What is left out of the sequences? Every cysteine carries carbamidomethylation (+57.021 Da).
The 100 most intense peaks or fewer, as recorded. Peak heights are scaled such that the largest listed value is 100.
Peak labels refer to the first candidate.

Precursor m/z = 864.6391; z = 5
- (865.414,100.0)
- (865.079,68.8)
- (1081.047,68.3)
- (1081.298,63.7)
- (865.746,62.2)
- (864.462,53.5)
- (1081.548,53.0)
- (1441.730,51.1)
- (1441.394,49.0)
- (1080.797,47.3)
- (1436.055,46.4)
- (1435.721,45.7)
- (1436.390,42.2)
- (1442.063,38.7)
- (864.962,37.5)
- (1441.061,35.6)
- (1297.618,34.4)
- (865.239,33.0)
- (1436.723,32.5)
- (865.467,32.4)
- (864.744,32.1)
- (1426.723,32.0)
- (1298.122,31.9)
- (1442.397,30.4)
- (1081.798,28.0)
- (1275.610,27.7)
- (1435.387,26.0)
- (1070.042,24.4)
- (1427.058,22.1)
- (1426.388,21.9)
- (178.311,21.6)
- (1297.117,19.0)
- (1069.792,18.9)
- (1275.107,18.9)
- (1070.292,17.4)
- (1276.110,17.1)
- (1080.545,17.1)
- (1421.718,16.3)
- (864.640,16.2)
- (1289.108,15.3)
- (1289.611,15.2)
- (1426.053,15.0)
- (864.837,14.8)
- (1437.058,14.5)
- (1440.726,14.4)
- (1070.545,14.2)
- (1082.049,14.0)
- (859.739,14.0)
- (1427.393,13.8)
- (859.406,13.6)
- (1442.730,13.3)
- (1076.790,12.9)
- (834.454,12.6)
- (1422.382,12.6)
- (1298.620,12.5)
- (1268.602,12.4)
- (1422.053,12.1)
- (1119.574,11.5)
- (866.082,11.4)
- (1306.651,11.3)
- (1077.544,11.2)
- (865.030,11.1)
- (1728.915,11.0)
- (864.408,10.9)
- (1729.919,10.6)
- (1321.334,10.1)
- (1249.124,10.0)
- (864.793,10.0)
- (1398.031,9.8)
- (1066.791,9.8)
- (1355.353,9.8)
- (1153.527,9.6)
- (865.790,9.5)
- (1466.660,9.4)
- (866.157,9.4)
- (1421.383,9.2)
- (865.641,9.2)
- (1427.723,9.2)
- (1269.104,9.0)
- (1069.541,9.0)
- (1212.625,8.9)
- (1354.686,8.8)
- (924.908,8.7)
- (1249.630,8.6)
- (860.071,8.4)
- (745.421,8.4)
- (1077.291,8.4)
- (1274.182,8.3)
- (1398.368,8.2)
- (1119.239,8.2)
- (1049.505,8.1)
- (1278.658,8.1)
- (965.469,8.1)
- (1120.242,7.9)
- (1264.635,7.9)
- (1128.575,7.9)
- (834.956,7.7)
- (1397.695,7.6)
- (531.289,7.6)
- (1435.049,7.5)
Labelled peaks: c5 531.289, parent⁵⁺ 864.640, parent⁵⁺ M+1 864.837, parent⁵⁺ M+2 865.030, z8 965.469, c10 1049.505, parent⁴⁺ 1080.545, parent⁴⁺ M+1 1080.797, parent⁴⁺ M+2 1081.047, parent⁴⁺ M+3 1081.298, c32³⁺ 1119.239, c32³⁺ M+1 1119.574
Shortlist:
  QTIGNSCGTIGLIHAVANNQDKLGFEDGSVLKQFLSETEK - 90%
Formula: C186H300N52O64S
Monoisotopic mass: 4318.1540 Da
Precursor error: +1.2 ppm
Explained intensity: 14%
Cleavages seen: 3 of 39
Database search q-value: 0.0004
Stretches of unproven order: Q1-N5, S6-I10, G11-K32, Q33-K40

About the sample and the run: The sample material stems from Homo sapiens. Conditions of this sample: material: frontal cortex; clinical group: Alzheimer disease; extract: sarkosyl-insoluble Tau fraction. Digestion was done with trypsin. How were the spectra acquired? On Orbitrap Fusion Lumos, using EThcD.